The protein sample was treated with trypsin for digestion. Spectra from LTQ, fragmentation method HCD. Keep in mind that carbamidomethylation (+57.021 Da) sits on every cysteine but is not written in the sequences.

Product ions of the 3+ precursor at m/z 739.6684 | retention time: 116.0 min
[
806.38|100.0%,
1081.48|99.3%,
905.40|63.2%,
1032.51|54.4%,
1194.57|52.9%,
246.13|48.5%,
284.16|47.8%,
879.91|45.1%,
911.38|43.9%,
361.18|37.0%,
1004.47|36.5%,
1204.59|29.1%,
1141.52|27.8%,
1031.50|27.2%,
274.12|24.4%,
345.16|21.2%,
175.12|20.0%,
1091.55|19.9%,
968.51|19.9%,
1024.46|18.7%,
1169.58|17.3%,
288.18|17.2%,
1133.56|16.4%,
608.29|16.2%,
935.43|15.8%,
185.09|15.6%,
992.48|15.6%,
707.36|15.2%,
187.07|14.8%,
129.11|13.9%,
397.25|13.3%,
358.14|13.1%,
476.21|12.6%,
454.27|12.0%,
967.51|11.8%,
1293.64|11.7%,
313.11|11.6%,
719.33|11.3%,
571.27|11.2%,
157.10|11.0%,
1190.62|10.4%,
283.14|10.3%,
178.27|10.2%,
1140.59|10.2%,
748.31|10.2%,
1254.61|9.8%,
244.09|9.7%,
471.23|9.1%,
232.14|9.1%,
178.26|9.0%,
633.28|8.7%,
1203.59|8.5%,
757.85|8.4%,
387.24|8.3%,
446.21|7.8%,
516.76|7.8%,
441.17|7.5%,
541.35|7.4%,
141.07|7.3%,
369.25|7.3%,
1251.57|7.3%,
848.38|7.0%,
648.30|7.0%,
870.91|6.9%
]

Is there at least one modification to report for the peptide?
Yes, the peptide bears deamidation on N18.

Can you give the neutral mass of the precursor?
It is 2215.983 Da, since (m/z − 1.00728) × 3 gives that value.

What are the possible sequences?
ADGSQFPMELHVGEATAN[Deamidated]GER (firm)

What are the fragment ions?
ion	m/z
y1	175.12
b2	187.07
b3	244.09
b4-H2O	313.11
PME internal	358.14
y3	361.18
b5-H2O	441.17
PMEL internal	471.23
y4	476.21
y11^2+	571.27
PMELH internal	608.29
y6	648.30
PMELHV internal	707.36
y7	719.33
y14^2+	757.85
y15^2+	806.38
y8	848.38
y16-H2O^2+	870.91
y16^2+	879.91
y9	905.40
y17-NH3^2+	935.43
y10	1004.47
y11	1141.52
y12	1254.61

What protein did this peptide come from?
Sensor protein FixL (fixL, Q2JYD8), residues 205 to 225.